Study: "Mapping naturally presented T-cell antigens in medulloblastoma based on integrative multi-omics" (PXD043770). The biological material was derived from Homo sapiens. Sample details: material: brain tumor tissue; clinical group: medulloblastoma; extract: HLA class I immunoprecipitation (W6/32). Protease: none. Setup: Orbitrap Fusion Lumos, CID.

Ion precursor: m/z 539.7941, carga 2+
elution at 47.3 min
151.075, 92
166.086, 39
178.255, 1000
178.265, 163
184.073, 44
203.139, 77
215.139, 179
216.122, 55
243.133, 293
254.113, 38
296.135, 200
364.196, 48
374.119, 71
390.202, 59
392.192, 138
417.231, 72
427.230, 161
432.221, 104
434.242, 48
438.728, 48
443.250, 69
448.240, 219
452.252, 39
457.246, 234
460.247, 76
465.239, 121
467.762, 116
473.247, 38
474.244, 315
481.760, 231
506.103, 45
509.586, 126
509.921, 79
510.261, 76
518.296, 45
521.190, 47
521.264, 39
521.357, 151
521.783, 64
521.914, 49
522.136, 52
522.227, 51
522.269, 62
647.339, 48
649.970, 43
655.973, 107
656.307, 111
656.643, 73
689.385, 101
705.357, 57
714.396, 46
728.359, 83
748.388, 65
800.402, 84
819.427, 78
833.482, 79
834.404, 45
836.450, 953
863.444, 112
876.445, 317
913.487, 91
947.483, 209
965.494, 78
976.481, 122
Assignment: IEFKETQAL, very strong, 99%
PTMs: none
Chemical formula: C49H79N11O16
Monoisotopic mass: 1077.5706 Da
Precursor error: +2.8 ppm
Backbone bonds with an ion: 8 of 8
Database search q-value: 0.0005
Fragment annotation: y2 = 203.139, a2 = 215.139, b2 = 243.133, b3 = 390.202, b7++ = 438.728, b8-H2O++ = 465.239, b8++ = 474.244, b4 = 518.296, b5 = 647.339, y6 = 689.385, b6 = 748.388, y7-NH3 = 819.427, y7 = 836.450, b7 = 876.445, b8 = 947.483, y8 = 965.494